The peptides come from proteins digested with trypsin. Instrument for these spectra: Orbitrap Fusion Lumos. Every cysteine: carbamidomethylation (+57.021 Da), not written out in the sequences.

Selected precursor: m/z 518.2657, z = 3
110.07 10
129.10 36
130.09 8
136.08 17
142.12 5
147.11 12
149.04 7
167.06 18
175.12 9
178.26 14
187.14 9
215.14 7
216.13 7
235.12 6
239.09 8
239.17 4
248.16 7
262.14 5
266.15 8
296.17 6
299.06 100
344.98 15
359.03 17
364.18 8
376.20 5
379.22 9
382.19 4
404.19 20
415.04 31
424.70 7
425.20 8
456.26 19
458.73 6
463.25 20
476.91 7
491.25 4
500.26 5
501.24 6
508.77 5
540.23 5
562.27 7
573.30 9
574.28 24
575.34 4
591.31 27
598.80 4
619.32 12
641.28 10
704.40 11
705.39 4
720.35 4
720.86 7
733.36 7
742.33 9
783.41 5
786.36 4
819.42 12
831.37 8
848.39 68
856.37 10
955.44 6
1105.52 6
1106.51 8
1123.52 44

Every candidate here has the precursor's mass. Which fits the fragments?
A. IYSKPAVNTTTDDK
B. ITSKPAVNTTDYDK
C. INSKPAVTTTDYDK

Choice B (ITSKPAVNTTDYDK). Matched b and y ions: 3 for A, 12 for B and 7 for C.

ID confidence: secure
Labelled peaks: 129.10 -> y1-H2O+; 130.09 -> y1-NH3+; 136.08 -> imm Y; 147.11 -> y1+; 187.14 -> a2+; 215.14 -> b2+; 262.14 -> y2+; 425.20 -> y3+; 540.23 -> y4+; 562.27 -> y10++; 641.28 -> y5+; 720.35 -> y13++; 720.86 -> y13++ isotope; 742.33 -> y6+; 856.37 -> y7+; 955.44 -> y8+; 1105.52 -> y10-H2O+; 1106.51 -> y10-H2O+ isotope; 1123.52 -> y10+